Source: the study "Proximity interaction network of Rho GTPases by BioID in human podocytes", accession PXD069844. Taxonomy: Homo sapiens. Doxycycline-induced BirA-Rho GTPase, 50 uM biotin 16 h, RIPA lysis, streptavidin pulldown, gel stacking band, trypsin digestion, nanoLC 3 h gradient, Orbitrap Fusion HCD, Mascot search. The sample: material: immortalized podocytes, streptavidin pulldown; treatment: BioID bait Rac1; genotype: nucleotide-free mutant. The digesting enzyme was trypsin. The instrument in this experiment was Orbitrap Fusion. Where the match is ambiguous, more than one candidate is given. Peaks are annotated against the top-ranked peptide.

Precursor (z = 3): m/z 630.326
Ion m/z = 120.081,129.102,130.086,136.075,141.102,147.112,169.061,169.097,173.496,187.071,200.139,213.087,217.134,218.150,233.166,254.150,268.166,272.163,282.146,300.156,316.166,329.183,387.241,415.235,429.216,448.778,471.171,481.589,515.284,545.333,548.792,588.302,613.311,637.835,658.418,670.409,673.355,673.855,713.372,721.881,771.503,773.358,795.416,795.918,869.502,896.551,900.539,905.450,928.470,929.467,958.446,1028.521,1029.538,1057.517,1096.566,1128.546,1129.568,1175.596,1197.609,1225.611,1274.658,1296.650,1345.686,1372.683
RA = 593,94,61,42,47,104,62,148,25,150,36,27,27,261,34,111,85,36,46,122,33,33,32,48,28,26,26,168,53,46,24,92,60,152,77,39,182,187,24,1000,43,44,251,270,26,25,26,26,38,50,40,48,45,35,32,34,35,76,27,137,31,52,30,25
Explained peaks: {"imm F": 120.081, "y1-H2O": 129.102, "y1-NH3": 130.086, "PA-CO internal": 141.102, "y1": 147.112, "b2-H2O": 169.061, "PA internal": 169.097, "b2": 187.071, "y2-H2O": 200.139, "y2": 218.150, "PAV internal": 268.166, "a3": 272.163, "b3-H2O": 282.146, "b3": 300.156, "FPA internal": 316.166, "y3-H2O": 329.183, "GIFP internal": 415.235, "b4-H2O": 429.216, "y5": 515.284, "y10^2": 588.302, "y11^2": 637.835, "PAVFVR internal": 670.409, "y12^2": 673.355, "y12^2+i": 673.855, "y13-NH3^2": 713.372, "y13^2": 721.881, "y7": 773.358, "y14^2": 795.416, "y14^2+i": 795.918, "y8": 929.467, "y9": 1028.521, "y10": 1175.596, "y11": 1274.658, "y12": 1345.686}
Proposed sequence: EGIFPAVFVRPC[+58.0055]PAEAK (very strong, 99%)
PTMs: carboxymethylation on C12; Elemental formula: C87H133N21O24S; Protein match: SH3 domain-containing protein 19 (SH3D19, Q5HYK7); Location: 707-723; Neutral mass: 1887.956 Da